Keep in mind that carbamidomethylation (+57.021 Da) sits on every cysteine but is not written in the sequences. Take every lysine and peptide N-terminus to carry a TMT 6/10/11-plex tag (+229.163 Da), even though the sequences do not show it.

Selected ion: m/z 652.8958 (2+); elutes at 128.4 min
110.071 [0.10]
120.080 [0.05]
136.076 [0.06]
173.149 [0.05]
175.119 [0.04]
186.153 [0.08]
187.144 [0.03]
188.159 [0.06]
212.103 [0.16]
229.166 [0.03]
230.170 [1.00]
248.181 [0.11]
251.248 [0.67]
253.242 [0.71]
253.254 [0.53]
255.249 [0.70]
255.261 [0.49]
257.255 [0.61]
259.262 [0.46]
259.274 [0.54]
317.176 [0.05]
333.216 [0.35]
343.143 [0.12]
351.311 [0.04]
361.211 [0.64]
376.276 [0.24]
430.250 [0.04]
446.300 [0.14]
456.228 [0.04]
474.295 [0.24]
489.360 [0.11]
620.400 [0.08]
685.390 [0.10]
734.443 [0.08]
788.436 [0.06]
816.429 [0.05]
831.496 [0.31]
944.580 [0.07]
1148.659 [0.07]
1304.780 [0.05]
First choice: MLPNMLK
Reliability: 99%
Modified residues: only the fixed ones
Elemental formula: C53[13C]8H107N11[15N]2O13S2
Theoretical neutral mass: 1303.7762 Da
Intensity explained: 39%
Backbone bonds with an ion: 6 of 6
Taxon: Mytilus galloprovincialis
Observed mass: 1303.777 Da
Order not shown by the fragments: none
Ions assigned: intact tag = 230.170 | a1 = 333.216 | internal-PNM = 343.143 | b1 = 361.211 | y1 = 376.276 | a2 = 446.300 | internal-LPNM = 456.228 | b2 = 474.295 | y2 = 489.360 | y3 = 620.400 | b4 = 685.390 | y4 = 734.443 | a5 = 788.436 | b5 = 816.429 | y5 = 831.496 | y6 = 944.580 | parent = 1304.780

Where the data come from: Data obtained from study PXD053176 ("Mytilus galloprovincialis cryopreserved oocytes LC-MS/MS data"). The sample derives from Mytilus galloprovincialis. Cleavage enzyme: trypsin. The spectra were recorded on LTQ Orbitrap Elite.